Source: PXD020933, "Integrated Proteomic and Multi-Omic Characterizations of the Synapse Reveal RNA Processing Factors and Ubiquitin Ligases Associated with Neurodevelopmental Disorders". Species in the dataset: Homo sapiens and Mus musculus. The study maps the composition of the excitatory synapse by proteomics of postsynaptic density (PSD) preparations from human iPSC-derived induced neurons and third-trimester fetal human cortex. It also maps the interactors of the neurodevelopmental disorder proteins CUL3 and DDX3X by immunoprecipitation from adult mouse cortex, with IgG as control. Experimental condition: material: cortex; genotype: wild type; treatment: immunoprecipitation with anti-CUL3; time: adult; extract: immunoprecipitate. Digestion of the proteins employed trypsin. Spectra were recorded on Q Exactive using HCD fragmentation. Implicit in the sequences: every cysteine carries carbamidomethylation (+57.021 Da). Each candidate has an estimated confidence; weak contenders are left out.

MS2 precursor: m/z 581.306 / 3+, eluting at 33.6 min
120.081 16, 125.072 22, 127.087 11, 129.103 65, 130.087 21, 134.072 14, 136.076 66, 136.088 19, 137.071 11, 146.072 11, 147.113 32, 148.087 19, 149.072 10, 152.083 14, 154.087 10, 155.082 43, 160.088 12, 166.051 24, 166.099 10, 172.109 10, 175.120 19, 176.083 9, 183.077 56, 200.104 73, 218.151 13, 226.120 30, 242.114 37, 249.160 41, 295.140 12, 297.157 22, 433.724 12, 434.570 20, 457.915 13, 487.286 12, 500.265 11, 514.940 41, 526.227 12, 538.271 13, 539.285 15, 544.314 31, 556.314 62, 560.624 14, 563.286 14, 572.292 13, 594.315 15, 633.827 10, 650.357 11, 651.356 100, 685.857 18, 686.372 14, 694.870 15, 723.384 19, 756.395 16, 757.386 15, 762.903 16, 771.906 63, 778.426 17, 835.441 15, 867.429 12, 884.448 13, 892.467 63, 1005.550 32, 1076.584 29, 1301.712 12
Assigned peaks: 651.36 (y14++), 200.10 (b2), 129.10 (y1-H2O), 771.91 (y17++), 892.47 (y10), 183.08 (b2-NH3), 155.08 (int PG), 514.94 (y17+++), 242.11 (int PGS), 1005.55 (y11), 147.11 (y1), 544.31 (y6), 226.12 (int QP), 1076.58 (y12), 297.16 (b3), 130.09 (y1-NH3), 723.38 (y16++), 685.86 (y15-H2O++), 778.43 (y8), 762.90 (y17-H2O++), 594.32 (y13-NH3++), 694.87 (y15++), 835.44 (y9), 218.15 (y2), 538.27 (b6), 1301.71 (y14), 487.29 (y5), 127.09 (int PG-CO), 172.11 (a2)
Proposed peptides: {"AQPGSPQALGGPHGPATAK": "confident"}
Chemical formula: C75H120N24O24 | Theoretical neutral mass: 1740.8907 Da | Share of listed intensity explained: 60% | Bonds covered: 14 of 18 | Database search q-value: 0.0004 | Protein's organism: Mus musculus